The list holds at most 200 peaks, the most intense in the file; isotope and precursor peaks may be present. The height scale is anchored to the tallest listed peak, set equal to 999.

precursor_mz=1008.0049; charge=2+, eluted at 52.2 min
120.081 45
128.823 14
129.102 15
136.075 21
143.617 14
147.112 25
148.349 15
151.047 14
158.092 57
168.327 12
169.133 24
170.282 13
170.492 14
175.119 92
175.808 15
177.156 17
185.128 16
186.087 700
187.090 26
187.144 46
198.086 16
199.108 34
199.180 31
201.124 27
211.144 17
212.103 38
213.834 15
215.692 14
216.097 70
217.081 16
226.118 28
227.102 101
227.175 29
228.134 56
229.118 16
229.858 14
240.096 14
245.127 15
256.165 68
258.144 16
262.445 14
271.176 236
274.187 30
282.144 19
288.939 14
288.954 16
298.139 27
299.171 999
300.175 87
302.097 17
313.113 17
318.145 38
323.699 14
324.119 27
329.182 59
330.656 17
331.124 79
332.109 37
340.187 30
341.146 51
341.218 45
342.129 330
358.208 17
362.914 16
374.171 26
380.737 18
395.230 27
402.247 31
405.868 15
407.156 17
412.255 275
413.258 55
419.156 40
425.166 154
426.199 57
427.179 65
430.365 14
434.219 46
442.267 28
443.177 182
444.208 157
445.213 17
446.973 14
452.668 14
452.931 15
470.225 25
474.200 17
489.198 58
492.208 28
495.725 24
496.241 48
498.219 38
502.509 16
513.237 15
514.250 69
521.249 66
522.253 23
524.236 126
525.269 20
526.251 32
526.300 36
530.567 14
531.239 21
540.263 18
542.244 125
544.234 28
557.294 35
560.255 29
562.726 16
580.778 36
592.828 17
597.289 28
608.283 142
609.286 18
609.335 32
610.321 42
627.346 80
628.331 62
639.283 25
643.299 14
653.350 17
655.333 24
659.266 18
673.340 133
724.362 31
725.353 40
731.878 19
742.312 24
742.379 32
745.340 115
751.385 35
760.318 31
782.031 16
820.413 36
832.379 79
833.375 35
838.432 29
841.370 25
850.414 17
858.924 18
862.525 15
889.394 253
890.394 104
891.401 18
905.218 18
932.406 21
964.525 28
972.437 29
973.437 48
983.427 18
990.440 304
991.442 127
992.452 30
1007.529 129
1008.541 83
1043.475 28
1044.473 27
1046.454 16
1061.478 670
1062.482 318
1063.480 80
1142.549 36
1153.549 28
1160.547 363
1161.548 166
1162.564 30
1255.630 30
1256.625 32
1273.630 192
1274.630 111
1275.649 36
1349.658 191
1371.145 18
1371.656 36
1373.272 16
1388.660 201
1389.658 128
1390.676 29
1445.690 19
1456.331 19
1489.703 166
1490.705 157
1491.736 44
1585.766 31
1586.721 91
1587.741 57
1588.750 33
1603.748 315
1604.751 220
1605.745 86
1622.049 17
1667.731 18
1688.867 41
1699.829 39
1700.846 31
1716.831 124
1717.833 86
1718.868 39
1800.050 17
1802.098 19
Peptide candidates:
  (carb)-AALLNTDLVATGSHSSC(cam)VR [0.99]
Modifications: carbamylation on the N-terminus and carbamidomethylation on C17; Monoisotopic mass: 2013.9902 Da; Explained intensity: 66%; From protein: U3 small nucleolar RNA-interacting protein 2 (RRP9, O43818); Organism: Homo sapiens; Order not fixed by the main ion series: A1-A2
Peak annotations: a2+ 158.092; y1+ 175.119; int AL 185.128; b2+ 186.087; b2+ iso1 187.090; int NT-H2O 198.086; int LL-CO 199.180; int DL-CO 201.124; int NT 216.097; int TD 217.081; int LL 227.175; int LN 228.134; int DL 229.118; a3+ 271.176; y2+ 274.187; b3+ 299.171; b3+ iso1 300.175; int NTD-H2O 313.113; int LNT 329.182; int NTD 331.124; int LLN 341.218; b4+ 412.255; b4+ iso1 413.258; y3+ 434.219; int LLNT 442.267; int LNTD 444.208; int LNTD iso1 445.213; y9++ 495.725; y4+ 521.249; y4+ iso1 522.253; b5+ 526.300; y10++ 531.239; y11++ 580.778; y5+ 608.283; y5+ iso1 609.286; b6-H2O+ 609.335; b6-NH3+ 610.321; b6+ 627.346; b7-H2O+ 724.362; b7-NH3+ 725.353; b7+ 742.379; y6+ 745.340; y7+ 832.379; y7+ iso1 833.375; b8-NH3+ 838.432; y16-NH3++ 850.414; y16++ 858.924; y8+ 889.394; y8+ iso1 890.394; y8+ iso2 891.401; y9-H2O+ 972.437; y9+ 990.440; y9+ iso1 991.442; y9+ iso2 992.452; y10-H2O+ 1043.475; y10-H2O+ iso1 1044.473; y10+ 1061.478; y10+ iso1 1062.482; y10+ iso2 1063.480; y11+ 1160.547; y11+ iso1 1161.548; y12-H2O+ 1255.630; y12-H2O+ iso1 1256.625; y12+ 1273.630; y12+ iso1 1274.630; y13+ 1388.660; y13+ iso1 1389.658; y14+ 1489.703; y14+ iso1 1490.705; y15-NH3+ 1586.721; y15+ 1603.748; y15+ iso1 1604.751; y15+ iso2 1605.745; y16+ 1716.831; y16+ iso1 1717.833

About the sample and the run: The sample was prepared from Homo sapiens. Sample details: clinical group: histologically normal; time: adult; material: monocytes; extract: basic reversed-phase peptide fractionation; method: basic reversed-phase fractionation, LTQ Orbitrap Elite; fraction: 24. Fragmentation technique: HCD.